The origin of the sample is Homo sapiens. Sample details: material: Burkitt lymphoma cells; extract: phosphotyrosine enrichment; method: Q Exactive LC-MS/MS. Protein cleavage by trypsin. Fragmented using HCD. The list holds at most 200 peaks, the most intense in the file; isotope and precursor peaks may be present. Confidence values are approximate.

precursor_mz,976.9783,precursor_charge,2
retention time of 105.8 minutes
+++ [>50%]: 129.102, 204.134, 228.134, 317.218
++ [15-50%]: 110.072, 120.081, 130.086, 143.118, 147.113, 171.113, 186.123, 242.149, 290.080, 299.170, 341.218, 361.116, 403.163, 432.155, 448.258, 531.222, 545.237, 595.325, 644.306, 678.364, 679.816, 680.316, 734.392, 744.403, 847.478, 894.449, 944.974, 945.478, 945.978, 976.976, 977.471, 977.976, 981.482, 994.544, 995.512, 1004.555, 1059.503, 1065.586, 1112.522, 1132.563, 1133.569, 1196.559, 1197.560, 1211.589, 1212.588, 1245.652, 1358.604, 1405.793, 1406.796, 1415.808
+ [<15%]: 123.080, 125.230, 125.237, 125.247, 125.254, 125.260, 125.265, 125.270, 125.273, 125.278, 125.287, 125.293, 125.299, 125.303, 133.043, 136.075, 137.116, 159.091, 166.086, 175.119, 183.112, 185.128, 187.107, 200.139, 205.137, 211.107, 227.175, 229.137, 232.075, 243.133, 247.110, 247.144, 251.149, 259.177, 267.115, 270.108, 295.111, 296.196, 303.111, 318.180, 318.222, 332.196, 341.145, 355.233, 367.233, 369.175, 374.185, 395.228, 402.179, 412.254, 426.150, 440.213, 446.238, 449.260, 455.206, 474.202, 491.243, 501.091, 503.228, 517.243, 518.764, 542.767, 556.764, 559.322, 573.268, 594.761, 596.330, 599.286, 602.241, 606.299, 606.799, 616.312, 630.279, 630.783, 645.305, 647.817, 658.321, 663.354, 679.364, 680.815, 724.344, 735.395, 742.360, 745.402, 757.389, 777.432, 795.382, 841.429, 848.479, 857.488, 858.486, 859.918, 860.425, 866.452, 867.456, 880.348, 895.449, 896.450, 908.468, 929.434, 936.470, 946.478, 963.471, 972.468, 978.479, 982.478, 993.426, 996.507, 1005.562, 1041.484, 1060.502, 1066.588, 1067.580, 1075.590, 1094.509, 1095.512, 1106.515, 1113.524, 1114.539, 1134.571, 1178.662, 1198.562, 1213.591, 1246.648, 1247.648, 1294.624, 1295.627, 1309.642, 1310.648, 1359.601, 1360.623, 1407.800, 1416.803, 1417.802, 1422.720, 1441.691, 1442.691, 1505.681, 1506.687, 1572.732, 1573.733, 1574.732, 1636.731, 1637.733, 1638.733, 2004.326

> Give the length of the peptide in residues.
It has 17 residues.

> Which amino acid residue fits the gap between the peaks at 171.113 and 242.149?
Here the gap is 71.036, a match for alanine (A) with its residue mass of 71.037.

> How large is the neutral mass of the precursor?
1951.942 Da, which is the difference m/z − 1.00728 multiplied by 2.

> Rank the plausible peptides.
VAAC[Carbamidomethyl]ELLHSMVM[Oxidation]FMLGK
Assignment confidence: confident

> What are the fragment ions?
y1: 147.113
y2: 204.134
y3: 317.218
y4: 448.258
y5: 595.325
y6: 742.360
y7: 841.429
y8: 972.468
y9: 1059.503
y10: 1196.559
y11: 1309.642
y12: 1422.720
b2: 171.113
b3: 242.149
b4: 402.179
b5: 531.222
b6: 644.306
b7: 757.389
b8: 894.449
b9: 981.482
b9 2+: 491.243
b10: 1112.522
b10 2+: 556.764
b11: 1211.589
b11 2+: 606.299
b12 2+: 679.816
b13: 1505.681
b14: 1636.731
y1-H2O: 129.102
y1-NH3: 130.086
y2-H2O: 186.123
y2-NH3: 187.107
y6-CH4SO: 678.364
y7-CH4SO: 777.432
y8-CH4SO: 908.468
y9-H2O: 1041.484
y10-CH4SO: 1132.563
y11-CH4SO: 1245.652
b9-H2O: 963.471
b10-H2O: 1094.509
b12-CH4SO: 1294.624
b13-CH4SO: 1441.691
b14-CH4SO: 1572.732
a2: 143.118
a4: 374.185
a5: 503.228
a6: 616.312
a8: 866.452
p-CH4SO 2+: 944.974
p 2+: 976.976
int. LL: 227.175
int. AC[Carbamidomethyl]: 232.075
int. EL: 243.133
int. VM[Oxidation]: 247.110
int. LH: 251.149
int. M[Oxidation]F-CO: 267.115
int. C[Carbamidomethyl]E: 290.080
int. M[Oxidation]F: 295.111
int. AAC[Carbamidomethyl]: 303.111
int. AC[Carbamidomethyl]E: 361.116
int. C[Carbamidomethyl]EL: 403.163
int. M[Oxidation]FM: 426.150
int. AAC[Carbamidomethyl]E: 432.155
int. HSMV: 455.206
int. AC[Carbamidomethyl]EL: 474.202
Imm-H: 110.072
Imm-F: 120.081
Imm-C(cam): 133.043
y2 isotope: 205.137
y3 isotope: 318.222
y4 isotope: 449.260
y5 isotope: 596.330
b11 2+ isotope: 606.799
b6 isotope: 645.305
y6-CH4SO isotope: 679.364
b12 2+ isotope: 680.316
b12 2+ 2nd isotope: 680.815
a8 isotope: 867.456
b8 isotope: 895.449
b8 2nd isotope: 896.450
p-CH4SO 2+ isotope: 945.478
p-CH4SO 2+ 2nd isotope: 945.978
p-CH4SO 2+ 3rd isotope: 946.478
p 2+ isotope: 977.471
p 2+ 2nd isotope: 977.976
p 2+ 3rd isotope: 978.479
b9 isotope: 982.478
y9 isotope: 1060.502
b10-H2O isotope: 1095.512
b10 isotope: 1113.524
y10-CH4SO isotope: 1133.569
y10-CH4SO 2nd isotope: 1134.571
y10 isotope: 1197.560
y10 2nd isotope: 1198.562
b11 isotope: 1212.588
b11 2nd isotope: 1213.591
y11-CH4SO isotope: 1246.648
y11-CH4SO 2nd isotope: 1247.648
b12-CH4SO isotope: 1295.627
y11 isotope: 1310.648
b13-CH4SO isotope: 1442.691
b13 isotope: 1506.687
b14-CH4SO isotope: 1573.733
b14-CH4SO 2nd isotope: 1574.732
b14 isotope: 1637.733
b14 2nd isotope: 1638.733

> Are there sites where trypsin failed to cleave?
None were missed.

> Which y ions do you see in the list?
y1, y2, y3, y4, y5, y6, y7, y8, y9, y10, y11 and y12.

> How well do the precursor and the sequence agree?
The m/z should be 976.9769 in theory, so the error is +1.5 ppm.